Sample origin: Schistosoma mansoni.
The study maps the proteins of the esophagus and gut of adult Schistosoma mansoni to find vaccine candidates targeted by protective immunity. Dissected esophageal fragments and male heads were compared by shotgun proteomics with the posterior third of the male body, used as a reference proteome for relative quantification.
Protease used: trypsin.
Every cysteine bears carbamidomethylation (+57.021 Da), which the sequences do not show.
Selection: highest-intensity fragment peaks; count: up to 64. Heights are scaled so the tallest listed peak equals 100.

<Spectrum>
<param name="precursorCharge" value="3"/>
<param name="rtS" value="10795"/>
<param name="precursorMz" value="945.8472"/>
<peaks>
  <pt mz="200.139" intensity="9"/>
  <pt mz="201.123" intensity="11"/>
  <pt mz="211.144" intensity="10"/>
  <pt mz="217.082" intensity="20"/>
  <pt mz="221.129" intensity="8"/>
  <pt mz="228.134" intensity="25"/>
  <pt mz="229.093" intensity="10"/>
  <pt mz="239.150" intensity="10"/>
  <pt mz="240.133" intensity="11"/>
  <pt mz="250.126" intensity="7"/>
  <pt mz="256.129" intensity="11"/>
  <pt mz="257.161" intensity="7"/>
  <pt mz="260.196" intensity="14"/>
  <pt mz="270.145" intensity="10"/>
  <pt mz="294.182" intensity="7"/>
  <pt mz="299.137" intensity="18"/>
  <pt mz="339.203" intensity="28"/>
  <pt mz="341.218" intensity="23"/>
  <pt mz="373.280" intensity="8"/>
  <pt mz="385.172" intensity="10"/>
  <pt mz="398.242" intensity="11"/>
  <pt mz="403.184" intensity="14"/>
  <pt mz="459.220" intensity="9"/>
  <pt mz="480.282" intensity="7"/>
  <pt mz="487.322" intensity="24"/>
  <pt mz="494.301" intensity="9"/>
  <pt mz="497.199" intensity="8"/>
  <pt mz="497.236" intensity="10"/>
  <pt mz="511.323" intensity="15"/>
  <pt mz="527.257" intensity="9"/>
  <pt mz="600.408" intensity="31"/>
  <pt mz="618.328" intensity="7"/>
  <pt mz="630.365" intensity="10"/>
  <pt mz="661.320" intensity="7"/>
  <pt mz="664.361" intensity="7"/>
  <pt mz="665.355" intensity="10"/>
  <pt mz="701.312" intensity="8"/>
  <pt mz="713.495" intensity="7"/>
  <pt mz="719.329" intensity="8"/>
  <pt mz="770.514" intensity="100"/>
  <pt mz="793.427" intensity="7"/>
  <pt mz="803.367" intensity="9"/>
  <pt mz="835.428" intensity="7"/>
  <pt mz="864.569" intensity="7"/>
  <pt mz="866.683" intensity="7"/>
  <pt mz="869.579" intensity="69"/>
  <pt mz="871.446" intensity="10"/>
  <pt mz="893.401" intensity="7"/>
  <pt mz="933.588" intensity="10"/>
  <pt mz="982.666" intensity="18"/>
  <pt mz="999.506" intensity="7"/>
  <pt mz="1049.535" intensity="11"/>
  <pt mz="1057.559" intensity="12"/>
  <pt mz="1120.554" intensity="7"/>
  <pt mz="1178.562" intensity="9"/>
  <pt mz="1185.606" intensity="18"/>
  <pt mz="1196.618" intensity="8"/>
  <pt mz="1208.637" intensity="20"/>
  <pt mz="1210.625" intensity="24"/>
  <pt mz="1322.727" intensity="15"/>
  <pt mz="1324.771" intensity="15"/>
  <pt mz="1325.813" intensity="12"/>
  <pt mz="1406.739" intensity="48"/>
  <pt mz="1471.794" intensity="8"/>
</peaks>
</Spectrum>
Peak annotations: y2 (260.196), y3 (373.280), y4 (487.322), y5 (600.408), y6 (713.495), y7 (770.514), y8 (869.579), y9 (982.666), y12 (1324.771), b4 (403.184), b7 (719.329), b10 (1057.559), b11 (1185.606), b3-H2O (256.129), b4-H2O (385.172), b7-H2O (701.312), int. PIQ (339.203), int. ILN (341.218), int. GILN (398.242)
Possible peptides:
1. SVSESTQKPIQYYNNNLVGILNLLK (prob. 99%)
PTMs: none
Molecular formula: C127H207N33O40
Theoretical neutral mass: 2834.5178 Da
Share of listed intensity explained: 46%
Cleavages seen: 13 of 24
Species: Schistosoma mansoni
Order taken from the database: S1-E4, S5-Q7, K8-I10, L24-K25